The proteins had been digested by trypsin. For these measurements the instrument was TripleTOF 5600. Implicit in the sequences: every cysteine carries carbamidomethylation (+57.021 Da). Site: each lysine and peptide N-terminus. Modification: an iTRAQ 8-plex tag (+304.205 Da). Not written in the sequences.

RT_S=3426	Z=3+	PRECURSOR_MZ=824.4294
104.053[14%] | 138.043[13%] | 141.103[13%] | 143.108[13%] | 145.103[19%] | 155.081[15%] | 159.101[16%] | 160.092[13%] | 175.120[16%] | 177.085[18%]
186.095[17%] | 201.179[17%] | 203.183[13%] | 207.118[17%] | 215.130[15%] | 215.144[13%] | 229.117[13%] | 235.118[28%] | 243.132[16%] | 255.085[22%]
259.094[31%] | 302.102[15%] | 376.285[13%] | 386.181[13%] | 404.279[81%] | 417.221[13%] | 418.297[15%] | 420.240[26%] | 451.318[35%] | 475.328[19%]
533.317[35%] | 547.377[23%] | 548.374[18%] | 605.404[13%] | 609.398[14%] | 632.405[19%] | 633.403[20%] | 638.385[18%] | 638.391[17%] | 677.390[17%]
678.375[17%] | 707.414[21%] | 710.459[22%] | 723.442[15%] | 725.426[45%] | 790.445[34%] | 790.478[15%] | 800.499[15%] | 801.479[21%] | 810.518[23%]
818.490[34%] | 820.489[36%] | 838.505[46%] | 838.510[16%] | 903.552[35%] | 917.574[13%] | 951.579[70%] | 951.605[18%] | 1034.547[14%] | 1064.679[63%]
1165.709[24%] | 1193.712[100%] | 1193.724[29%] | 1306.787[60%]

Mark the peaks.
y(2) 177.085, y(20)²⁺ 1034.547, b(1) 404.279, b(3) 638.391, b(4) 725.426, b(5) 838.510, b(6) 951.605, b(7) 1064.679, b(8) 1193.724, b(9) 1306.787, b(10)²⁺ 710.459, b(12)²⁺ 818.490, b(4)-H2O 707.414, b(5)-H2O 820.489, a(1) 376.285, a(5) 810.518, int. DEG 302.102, Imm-M 104.053

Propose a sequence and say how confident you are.
VPHSLLLEILTDEGAGTMITG
ID confidence: confident
Alternatives: none found

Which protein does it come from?
acetylglutamate kinase (Ahy_B08g089610, A0A444XYC4), residues 327 to 347; it is shared, with other genes numbering 1.

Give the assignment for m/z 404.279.
The ion b(1) gives the peak at m/z 404.279; it corresponds to the first residue (V), charge 1+.

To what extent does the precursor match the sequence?
The calculated m/z is 824.4505, so the error is -25.6 ppm.

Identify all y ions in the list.
y2 and y20.